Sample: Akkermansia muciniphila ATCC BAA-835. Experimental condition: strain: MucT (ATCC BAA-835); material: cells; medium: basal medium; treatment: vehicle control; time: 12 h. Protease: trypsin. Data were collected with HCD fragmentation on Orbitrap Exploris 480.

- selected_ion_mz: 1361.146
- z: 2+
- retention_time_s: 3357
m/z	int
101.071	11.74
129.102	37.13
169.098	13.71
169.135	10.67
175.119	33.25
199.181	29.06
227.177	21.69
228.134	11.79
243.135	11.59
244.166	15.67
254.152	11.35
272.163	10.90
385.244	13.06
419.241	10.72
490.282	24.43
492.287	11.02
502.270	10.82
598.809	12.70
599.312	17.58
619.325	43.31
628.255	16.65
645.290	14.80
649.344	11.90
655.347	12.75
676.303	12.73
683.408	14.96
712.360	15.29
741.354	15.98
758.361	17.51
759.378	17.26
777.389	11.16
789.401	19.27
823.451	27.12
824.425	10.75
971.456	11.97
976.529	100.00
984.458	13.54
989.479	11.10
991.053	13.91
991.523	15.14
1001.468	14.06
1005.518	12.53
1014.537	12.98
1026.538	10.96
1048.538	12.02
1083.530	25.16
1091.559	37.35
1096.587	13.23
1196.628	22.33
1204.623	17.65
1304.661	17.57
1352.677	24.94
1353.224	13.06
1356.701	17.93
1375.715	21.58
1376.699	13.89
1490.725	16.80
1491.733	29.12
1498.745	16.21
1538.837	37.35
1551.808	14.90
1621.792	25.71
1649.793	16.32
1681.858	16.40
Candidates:
1) TGVESGNIQDVMDGNLDPFIEAMLR - 99%
Mods: none
Chemical formula: C115H185N31O41S2
Calculated monoisotopic mass: 2720.2786 Da
Bond coverage: 13 of 24
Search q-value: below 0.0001
Protein: Peptide chain release factor 2 (prfB, B2UMD9)
Protein positions: 299-323
Organism: Akkermansia muciniphila
Measured neutral mass: 2720.277 Da
Peak assignments: 175.12 y1, 419.24 y3, 490.28 y4, 619.33 y5, 976.53 y8, 1091.56 y9, 1204.62 y10, 1375.72 y12, 1490.73 y13, 1621.79 y14, 645.29 b7, 758.36 b8, 1001.47 b10, 628.26 b7-NH3, 741.35 b8-NH3, 101.07 Q immonium, 1491.73 y13 13C